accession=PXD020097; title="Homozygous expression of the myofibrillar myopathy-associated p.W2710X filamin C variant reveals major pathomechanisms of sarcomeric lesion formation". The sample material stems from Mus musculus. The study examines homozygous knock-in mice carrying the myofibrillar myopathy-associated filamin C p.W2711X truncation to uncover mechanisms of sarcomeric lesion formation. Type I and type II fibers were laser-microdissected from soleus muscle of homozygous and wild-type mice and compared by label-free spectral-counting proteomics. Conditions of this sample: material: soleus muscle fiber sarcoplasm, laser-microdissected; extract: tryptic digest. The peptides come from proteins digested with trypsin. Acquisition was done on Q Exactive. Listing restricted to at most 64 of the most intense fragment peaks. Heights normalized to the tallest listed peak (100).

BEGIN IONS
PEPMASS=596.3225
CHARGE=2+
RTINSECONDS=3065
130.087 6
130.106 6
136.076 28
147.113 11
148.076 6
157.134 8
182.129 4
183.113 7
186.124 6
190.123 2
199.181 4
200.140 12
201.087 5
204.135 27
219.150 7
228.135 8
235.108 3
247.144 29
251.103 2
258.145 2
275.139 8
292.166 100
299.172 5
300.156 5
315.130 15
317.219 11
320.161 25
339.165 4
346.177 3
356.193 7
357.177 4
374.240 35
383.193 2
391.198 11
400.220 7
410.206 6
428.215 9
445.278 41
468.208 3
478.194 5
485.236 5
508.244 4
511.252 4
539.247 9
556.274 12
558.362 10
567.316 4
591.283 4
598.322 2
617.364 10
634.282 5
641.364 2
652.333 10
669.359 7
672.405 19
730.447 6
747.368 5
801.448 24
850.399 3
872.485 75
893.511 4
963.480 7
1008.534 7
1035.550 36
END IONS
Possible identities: {"[+57.0215]-VYAENIAGIGK": "85%"}
Modifications: carbamidomethylation on the N-terminus
Molecular formula: C53H86N14O17
Monoisotopic mass: 1190.6295 Da
Mass error: +0.8 ppm
Share of listed intensity explained: 72%
Cleavages seen: 10 of 10
Taxon: Mus musculus
Neutral mass: 1190.630 Da
Stretches of unproven order: none
Matched peaks: 130.087 [y1-NH3] | 136.076 [Y immonium] | 147.113 [y1] | 186.124 [y2-H2O] | 200.140 [int(NI-CO)] | 201.087 [int(AE)] | 204.135 [y2] | 228.135 [int(NI)] | 235.108 [int(YA)] | 292.166 [a2] | 299.172 [int(NIA)] | 315.130 [int(AEN)] | 317.219 [y3] | 320.161 [b2] | 339.165 [int(ENI-H2O)] | 356.193 [int(NIAG)] | 357.177 [int(ENI)] | 374.240 [y4] | 391.198 [b3] | 428.215 [int(AENI)] | 445.278 [y5] | 478.194 [int(YAEN)] | 558.362 [y6] | 634.282 [b5] | 672.405 [y7] | 747.368 [b6] | 801.448 [y8] | 872.485 [y9] | 1035.550 [y10]